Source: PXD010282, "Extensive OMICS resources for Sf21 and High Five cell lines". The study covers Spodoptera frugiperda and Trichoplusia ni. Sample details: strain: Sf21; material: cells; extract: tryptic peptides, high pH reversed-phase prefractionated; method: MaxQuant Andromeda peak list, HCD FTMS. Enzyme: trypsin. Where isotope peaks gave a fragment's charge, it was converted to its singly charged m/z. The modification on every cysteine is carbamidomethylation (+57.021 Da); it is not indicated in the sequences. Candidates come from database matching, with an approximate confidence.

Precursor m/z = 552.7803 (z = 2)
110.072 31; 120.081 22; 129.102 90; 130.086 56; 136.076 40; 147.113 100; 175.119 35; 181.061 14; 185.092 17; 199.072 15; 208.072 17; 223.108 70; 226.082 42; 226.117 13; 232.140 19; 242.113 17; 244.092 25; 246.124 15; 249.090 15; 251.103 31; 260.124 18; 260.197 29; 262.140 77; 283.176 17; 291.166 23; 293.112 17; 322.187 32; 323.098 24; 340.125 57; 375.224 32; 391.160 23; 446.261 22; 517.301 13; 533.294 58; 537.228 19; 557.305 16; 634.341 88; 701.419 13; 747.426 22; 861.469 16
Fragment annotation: 129.102 = y1-18, 130.086 = y1-17, 147.113 = y1, 226.082 = b2-18, 242.113 = TSA-18 internal, 244.092 = b2, 260.124 = TSA internal, 262.140 = y2, 340.125 = b3-18, 375.224 = y3, 446.261 = y4, 533.294 = y5, 634.341 = y6, 747.426 = y7, 861.469 = y8
Shortlist:
#1 ENNLTSALDK	99%
PTMs: none; Precursor mass error: +0.2 ppm; Bonds covered: 8 of 9; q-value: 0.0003; Precursor neutral mass: 1103.546 Da